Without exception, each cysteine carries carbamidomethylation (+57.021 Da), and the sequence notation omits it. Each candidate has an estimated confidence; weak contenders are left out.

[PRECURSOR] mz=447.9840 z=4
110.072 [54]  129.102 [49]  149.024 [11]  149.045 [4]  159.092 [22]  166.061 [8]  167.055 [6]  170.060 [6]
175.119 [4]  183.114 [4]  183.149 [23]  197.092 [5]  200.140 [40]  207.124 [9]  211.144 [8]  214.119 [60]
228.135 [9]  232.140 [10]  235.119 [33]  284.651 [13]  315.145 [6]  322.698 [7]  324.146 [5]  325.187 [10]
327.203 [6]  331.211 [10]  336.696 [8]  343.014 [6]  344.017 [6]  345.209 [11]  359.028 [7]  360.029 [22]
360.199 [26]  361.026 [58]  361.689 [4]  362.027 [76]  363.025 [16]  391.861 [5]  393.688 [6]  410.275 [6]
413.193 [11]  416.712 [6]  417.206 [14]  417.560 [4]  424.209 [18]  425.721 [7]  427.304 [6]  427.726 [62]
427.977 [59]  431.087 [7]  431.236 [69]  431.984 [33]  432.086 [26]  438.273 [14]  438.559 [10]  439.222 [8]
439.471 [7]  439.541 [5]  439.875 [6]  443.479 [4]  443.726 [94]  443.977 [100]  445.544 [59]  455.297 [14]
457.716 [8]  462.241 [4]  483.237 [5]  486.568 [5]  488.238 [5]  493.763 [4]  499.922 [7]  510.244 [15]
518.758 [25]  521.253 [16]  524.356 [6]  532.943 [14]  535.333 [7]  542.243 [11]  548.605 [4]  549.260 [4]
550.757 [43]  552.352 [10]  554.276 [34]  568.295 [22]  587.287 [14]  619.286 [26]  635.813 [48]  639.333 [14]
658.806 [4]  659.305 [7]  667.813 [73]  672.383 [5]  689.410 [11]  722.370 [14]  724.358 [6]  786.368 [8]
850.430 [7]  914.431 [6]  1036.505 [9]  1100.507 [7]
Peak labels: 443.977 precursor-NH3^4 isotope, 443.726 precursor-NH3^4, 667.813 y11^2, 431.236 y4, 214.119 int VN, 445.544 y11^3, 110.072 Imm-H, 635.813 y11-CH4SO^2, 550.757 y9^2, 200.140 int NI-CO, 554.276 y14^3, 235.119 int PH, 431.984 precursor-CH4SO^4, 619.286 y10^2, 360.199 y3, 518.758 y9-CH4SO^2, 159.092 Imm-W, 568.295 y5, 521.253 y13^3, 587.287 y10-CH4SO^2, 639.333 y6, 455.297 b4, 722.370 y7-CH4SO, 438.273 b4-NH3, 284.651 y5^2, 413.193 y10^3, 542.243 y9-NH3^2, 345.209 b6^2, 689.410 b6, 552.352 b5, 232.140 y2, 325.187 b3-NH3, 228.135 int NI, 207.124 int PH-CO, 1036.505 y9-CH4SO, 786.368 y7, 457.716 y8^2, 211.144 b2-NH3, 336.696 b6-NH3^2, 1100.507 y9, 659.305 y11-NH3^2, 850.430 y8-CH4SO, 425.721 y8-CH4SO^2, 914.431 y8, 315.145 int WQ, 327.203 int VNI, 724.358 y12^2, 393.688 y7^2, 524.356 a5, 427.304 a4, 672.383 b6-NH3, 324.146 int HW, 483.237 y12^3, 443.479 precursor-H2O^4, 361.689 y7-CH4SO^2, 175.119 y1, 549.260 int PHWQ, 493.763 b8-NH3^2
Likeliest peptide: KVNIPHWQM[Oxidation]AHAQGR (99%)
Modified residues: oxidation on M9 | Formula: C78H121N27O20S | Monoisotopic mass: 1787.9002 Da | Precursor mass error: +3.7 ppm | Explained intensity: 66%

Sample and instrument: The sample analysed here came from Homo sapiens. Proteins were proteolysed with trypsin. MS/MS fragmentation: HCD.